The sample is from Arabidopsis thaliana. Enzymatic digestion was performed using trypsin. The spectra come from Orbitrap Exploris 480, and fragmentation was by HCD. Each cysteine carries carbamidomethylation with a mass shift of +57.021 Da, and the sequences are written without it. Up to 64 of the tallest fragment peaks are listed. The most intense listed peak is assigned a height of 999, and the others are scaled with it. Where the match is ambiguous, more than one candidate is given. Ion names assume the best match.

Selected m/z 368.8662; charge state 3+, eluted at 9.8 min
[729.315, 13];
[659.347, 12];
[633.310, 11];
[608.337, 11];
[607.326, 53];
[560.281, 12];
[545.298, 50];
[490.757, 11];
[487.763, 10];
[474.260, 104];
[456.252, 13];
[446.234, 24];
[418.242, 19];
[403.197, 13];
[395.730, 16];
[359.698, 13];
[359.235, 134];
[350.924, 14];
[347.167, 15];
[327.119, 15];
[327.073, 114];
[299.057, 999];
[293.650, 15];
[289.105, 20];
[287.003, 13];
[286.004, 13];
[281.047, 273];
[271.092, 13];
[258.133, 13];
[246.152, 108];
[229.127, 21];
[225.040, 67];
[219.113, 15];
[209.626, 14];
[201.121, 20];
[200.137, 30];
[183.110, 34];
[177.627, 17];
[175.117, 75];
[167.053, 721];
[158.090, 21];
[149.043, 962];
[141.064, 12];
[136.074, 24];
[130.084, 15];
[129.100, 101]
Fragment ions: y1 +R at 175.117; y2 +A at 246.152; y3 +L at 359.235; y4 +D at 474.260; y5 +A at 545.298; b2 +AK at 200.137; b3 +M(ox) at 347.167; b4 +V at 446.234; b5 +N at 560.281; y1-17 at 158.090; y2-17 at 229.127; y4-18 at 456.252; b2-17 at 183.110; b7-17 at 729.315; a4 at 418.242
Candidate: AKM(ox)VNADLAR
Conf.: 99%
Mods: oxidation on M3; Theoretical neutral mass: 1103.5757 Da; Explained intensity: 16%